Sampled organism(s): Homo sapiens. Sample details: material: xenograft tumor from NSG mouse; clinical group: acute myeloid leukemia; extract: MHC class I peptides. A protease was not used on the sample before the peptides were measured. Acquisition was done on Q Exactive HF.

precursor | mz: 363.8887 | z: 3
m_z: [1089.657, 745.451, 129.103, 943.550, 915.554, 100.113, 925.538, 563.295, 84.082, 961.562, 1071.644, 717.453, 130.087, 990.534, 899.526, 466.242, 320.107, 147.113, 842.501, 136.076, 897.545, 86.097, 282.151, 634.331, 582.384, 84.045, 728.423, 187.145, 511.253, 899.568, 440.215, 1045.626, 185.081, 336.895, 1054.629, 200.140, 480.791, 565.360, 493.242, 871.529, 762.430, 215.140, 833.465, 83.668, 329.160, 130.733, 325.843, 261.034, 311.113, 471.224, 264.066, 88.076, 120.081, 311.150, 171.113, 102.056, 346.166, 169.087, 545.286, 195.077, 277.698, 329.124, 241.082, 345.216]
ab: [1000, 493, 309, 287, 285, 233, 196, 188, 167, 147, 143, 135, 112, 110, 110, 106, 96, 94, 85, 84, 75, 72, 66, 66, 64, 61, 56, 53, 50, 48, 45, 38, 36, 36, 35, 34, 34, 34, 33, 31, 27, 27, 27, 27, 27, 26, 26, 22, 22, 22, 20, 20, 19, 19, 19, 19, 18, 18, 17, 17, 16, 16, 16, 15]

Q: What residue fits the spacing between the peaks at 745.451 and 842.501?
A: Here the gap is 97.050, a match for proline (P) with its residue mass of 97.053.

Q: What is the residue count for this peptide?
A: 9 residues in total.

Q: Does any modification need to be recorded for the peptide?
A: The answer is no.

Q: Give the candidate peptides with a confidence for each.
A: RRLGVYPTK [near certain]

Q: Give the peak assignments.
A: 84.082 is immonium K-NH3; 86.097 is immonium L/I; 129.103 is y(1)-H2O; 130.087 is y(1)-NH3; 136.076 is immonium Y; 147.113 is y(1); 345.216 is y(3); 565.360 is b(5)-NH3; 582.384 is b(5); 717.453 is a(6); 728.423 is b(6)-NH3; 745.451 is b(6); 842.501 is b(7); 915.554 is a(8); 925.538 is b(8)-H2O; 943.550 is b(8); 1089.657 is p